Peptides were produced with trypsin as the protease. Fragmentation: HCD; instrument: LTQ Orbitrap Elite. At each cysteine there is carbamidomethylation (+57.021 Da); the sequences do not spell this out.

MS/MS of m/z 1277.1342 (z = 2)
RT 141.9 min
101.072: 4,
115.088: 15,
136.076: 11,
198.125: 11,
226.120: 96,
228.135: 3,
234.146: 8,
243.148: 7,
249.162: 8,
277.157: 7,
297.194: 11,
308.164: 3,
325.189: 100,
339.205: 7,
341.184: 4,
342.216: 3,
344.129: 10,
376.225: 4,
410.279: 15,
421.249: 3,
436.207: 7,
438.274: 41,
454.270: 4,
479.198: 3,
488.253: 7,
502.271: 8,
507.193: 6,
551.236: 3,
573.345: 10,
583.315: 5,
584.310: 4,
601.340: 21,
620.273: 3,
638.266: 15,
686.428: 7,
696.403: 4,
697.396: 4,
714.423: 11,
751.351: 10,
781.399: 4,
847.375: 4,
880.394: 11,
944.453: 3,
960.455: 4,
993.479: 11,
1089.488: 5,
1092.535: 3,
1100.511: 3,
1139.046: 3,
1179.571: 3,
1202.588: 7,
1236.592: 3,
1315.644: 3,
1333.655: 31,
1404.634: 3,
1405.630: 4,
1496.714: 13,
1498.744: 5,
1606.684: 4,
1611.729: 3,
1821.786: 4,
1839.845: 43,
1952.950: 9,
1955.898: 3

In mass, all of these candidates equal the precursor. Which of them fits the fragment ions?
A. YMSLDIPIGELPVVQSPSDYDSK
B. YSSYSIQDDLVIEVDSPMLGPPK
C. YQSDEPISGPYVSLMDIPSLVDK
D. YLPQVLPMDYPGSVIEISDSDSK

D
The number of matched b and y ions is 1 for A, 0 for B, 0 for C and 20 for D.

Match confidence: 0.99
Peak identities: immonium Q (101.072) | immonium Y (136.076) | y_2 (234.146) | a_2 (249.162) | b_2 (277.157) | int(PQV) (325.189) | int(LPQ) (339.205) | int(PGSV) (341.184) | int(PMD) (344.129) | y_4 (436.207) | int(LPQV) (438.274) | int(PGSVI) (454.270) | b_4 (502.271) | int(PMDY) (507.193) | y_5 (551.236) | a_5 (573.345) | int(PGSVIE) (583.315) | b_5-NH3 (584.310) | b_5 (601.340) | y_6 (638.266) | a_6 (686.428) | b_6-H2O (696.403) | b_6-NH3 (697.396) | b_6 (714.423) | y_7 (751.351) | y_8 (880.394) | y_9 (993.479) | y_10 (1092.535) | y_21++ (1139.046) | y_11 (1179.571) | b_10-H2O (1202.588) | y_12 (1236.592) | y_13-H2O (1315.644) | y_13 (1333.655) | y_14 (1496.714) | y_15 (1611.729) | y_17 (1839.845) | y_18 (1952.950)